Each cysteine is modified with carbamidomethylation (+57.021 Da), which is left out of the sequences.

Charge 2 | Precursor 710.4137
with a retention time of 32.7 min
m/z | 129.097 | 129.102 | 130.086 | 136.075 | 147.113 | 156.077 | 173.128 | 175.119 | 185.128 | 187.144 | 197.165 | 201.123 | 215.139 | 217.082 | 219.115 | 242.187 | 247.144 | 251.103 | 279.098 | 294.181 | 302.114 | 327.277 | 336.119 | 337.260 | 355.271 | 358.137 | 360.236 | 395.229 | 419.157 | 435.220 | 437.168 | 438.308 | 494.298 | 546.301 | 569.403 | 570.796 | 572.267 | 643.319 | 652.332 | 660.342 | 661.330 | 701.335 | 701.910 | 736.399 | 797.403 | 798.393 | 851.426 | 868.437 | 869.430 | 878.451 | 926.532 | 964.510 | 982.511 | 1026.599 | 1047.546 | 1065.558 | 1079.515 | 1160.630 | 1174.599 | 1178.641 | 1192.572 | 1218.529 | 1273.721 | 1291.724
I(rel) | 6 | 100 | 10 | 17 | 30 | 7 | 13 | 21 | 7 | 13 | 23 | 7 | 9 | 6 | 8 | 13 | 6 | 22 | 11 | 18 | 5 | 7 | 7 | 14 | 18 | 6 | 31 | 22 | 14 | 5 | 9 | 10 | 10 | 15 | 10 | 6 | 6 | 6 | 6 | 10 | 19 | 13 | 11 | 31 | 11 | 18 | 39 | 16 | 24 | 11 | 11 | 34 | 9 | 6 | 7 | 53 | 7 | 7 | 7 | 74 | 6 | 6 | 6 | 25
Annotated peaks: y1+ (147.113) | y2+ (294.181) | y3+ (395.229) | y4+ (494.298) | y7+ (736.399) | y8+ (851.426) | y9+ (964.510) | y10+ (1065.558) | y11+ (1178.641) | y12+ (1291.724) | b2+ (242.187) | b3+ (355.271) | b5+ (569.403) | b9+ (926.532) | b12+ (1273.721) | y1-H2O+ (129.102) | y1-NH3+ (130.086) | y10-H2O+ (1047.546) | y11-H2O+ (1160.630) | b3-H2O+ (337.260) | b4-H2O+ (438.308) | a3+ (327.277) | internal-VT-CO (173.128) | internal-LT-CO (187.144) | internal-VT (201.123) | internal-LT (215.139) | internal-DGGQ (358.137)
Matches:
1. KLLTLDGGQVTFK - 99%
Molecular formula: C65H110N16O19
Calculated monoisotopic mass: 1418.8133 Da
Precursor mass error: -0.3 ppm
Share of listed intensity explained: 59%
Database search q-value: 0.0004
Organism: Flavobacterium johnsoniae
Observed mass: 1418.813 Da
Order taken from the database: G7-Q9

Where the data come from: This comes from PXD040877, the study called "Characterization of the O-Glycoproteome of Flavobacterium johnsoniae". Taxonomy: Flavobacterium johnsoniae UW101. Proteolytic enzyme: trypsin. Spectrometer: Orbitrap Fusion Lumos.